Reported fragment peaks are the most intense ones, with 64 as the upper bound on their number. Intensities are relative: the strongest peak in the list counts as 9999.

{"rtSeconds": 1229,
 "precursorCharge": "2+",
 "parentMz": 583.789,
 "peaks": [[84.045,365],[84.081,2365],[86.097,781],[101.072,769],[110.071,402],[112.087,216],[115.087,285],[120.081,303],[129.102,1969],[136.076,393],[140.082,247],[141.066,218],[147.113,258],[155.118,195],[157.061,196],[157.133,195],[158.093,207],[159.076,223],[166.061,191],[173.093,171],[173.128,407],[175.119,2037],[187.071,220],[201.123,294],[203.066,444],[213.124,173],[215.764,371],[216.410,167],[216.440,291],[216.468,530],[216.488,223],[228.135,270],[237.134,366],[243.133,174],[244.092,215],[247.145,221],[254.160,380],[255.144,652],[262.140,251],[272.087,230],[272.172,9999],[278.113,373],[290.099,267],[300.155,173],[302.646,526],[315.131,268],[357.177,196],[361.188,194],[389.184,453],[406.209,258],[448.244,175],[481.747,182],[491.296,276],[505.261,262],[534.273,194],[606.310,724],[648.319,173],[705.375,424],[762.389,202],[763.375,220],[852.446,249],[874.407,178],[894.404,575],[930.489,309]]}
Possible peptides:
* ADQFVTGSVDK - fairly confident
Molecular formula: C50H79N13O19 | Calculated monoisotopic mass: 1165.5615 Da | Backbone bonds with an ion: 8 of 10 | Protein's organism: Echinococcus multilocularis | Neutral mass: 1165.563 Da | Stretches of unproven order: A1-D2, S8-V9
What each peak is: y1 (147.113), y2 (262.140), y4 (448.244), y5 (505.261), y6 (606.310), y7 (705.375), y8 (852.446), b2 (187.071), b3 (315.131), y1-H2O (129.102), y9-H2O 2+ (481.747), a2 (159.076), imm Q-NH3 (84.045), imm K-NH3 (84.081), imm Q (101.072), imm F (120.081)

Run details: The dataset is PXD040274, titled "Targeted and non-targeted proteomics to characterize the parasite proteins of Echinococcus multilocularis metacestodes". The biological material was derived from Echinococcus multilocularis. Recorded for this sample: material: metacestode vesicle tissue; method: nanoLC C18, Q Exactive, data-dependent label-free. Digestion enzyme: trypsin. Fragmentation type: HCD.